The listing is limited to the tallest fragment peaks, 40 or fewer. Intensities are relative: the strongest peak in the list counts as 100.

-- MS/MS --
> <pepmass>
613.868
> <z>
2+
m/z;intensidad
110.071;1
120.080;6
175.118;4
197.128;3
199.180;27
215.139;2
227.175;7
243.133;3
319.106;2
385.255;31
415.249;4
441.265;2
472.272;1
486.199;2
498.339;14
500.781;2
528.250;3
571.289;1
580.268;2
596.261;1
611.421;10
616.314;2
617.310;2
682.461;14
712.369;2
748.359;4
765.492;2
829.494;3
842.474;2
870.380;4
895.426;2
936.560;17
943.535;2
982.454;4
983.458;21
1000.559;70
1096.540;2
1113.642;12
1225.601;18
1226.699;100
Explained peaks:
175.118 → y1
385.255 → y3
498.339 → y4
611.421 → y5
682.461 → y6
829.494 → y7
415.249 → y7++
943.535 → y8
472.272 → y8++
1000.559 → y9
500.781 → y9++
1113.642 → y10
227.175 → b2
616.314 → b6
842.474 → b8
765.492 → y7-CH4SO
936.560 → y9-CH4SO
528.250 → b5-NH3
712.369 → b7-NH3
199.180 → a2
319.106 → internal-GNM[Oxidation]
Call: LIGNM[Oxidation]ALLPLR (0.99)
Mods: oxidation on M5 | Molecular formula: C55H99N15O14S | Calculated mass: 1225.7217 Da | Share of listed intensity explained: 56% | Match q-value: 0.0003 | Protein: Actin-related protein 2/3 complex subunit 3 (Arpc3, Q9JM76) | Protein positions: 15-25 | Organism: Mus musculus | Observed mass: 1225.721 Da | Order not fixed by the main ion series: P9-L10

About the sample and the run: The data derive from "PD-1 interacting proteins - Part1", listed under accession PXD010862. The sample material stems from Mus musculus. Short-term expanded CD4+ T cells were lysed in n-dodecyl-β-maltoside buffer. Affinity purification was on Strep-Tactin beads with D-biotin elution, then tryptic digestion. Analysis was on an Orbitrap Fusion Lumos using DDA HCD for the spectral library and SWATH-MS for quantification. Protease used: trypsin. Measurements were performed with Orbitrap Fusion Lumos as the instrument. Note that fragments of known charge are reported as if singly charged.